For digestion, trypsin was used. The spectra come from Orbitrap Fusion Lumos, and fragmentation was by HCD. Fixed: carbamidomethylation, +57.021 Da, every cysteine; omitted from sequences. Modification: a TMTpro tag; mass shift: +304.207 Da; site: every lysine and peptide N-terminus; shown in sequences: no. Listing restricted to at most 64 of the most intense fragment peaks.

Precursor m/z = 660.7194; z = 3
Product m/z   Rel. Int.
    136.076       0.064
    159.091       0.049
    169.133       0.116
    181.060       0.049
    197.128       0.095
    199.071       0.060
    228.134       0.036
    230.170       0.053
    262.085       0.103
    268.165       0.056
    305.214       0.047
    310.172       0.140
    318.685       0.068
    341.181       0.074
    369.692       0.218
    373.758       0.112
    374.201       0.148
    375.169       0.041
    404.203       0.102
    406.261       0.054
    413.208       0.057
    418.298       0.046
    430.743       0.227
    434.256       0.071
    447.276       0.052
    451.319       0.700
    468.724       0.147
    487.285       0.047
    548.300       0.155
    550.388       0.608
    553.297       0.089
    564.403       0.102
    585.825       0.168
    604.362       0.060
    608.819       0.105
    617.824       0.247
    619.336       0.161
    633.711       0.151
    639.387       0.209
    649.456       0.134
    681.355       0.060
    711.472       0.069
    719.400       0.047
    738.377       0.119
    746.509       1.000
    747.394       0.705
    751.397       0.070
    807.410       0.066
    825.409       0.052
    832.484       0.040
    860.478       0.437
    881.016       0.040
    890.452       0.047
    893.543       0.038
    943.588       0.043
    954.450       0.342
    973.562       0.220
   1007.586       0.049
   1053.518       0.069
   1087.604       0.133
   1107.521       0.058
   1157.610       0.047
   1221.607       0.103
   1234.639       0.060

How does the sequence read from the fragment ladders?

Neutral precursor mass: 1979.136 Da, from m/z 660.7194 at charge 3+.

y-ion ladder, read starting at the C-terminus, from H2O plus a proton (19.018):
y1 451.319: +432.301 = K(+304.21)
y2 550.388: +99.069 = V
y3 649.456: +99.068 = V
y4 746.509: +97.053 = P
y5 893.543: +147.034 = M(+15.99)
y6 1007.586: +114.043 = N
Last y ion to MH+: 972.56 = an open gap

For the b series, read from the N-terminus and start from a proton (1.007):
b1 434.256: +433.249 = E with the terminal +304.21
b2 548.300: +114.044 = N
b3 619.336: +71.036 = A
b4 747.394: +128.058 = Q
b5 860.478: +113.084 = L/I
b6 973.562: +113.084 = L/I
b7 1087.604: +114.042 = N
b8 1234.639: +147.035 = M(+15.99)

Spectrum assigned to ENAQLLNM(+15.99)PVVK (calc. 1979.137 Da). Telling L from I takes more than these masses.

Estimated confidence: very high
Annotation: y(1) 451.32 | y(2) 550.39 | y(3) 649.46 | y(4) 746.51 | y(4)²⁺ 373.76 | y(5) 893.54 | y(5)²⁺ 447.28 | y(6) 1007.59 | b(1) 434.26 | b(2) 548.30 | b(3) 619.34 | b(4) 747.39 | b(5) 860.48 | b(6) 973.56 | b(7) 1087.60 | b(8) 1234.64 | y(6)-CH4SO 943.59 | a(1) 406.26 | a(4) 719.40 | a(5) 832.48 | p-CH4SO³⁺ 639.39 | internal-PV-CO 169.13 | internal-PV 197.13 | internal-LN 228.13 | internal-NM(+15.99) 262.09 | internal-LNM(+15.99) 375.17 | cleaved tag 305.21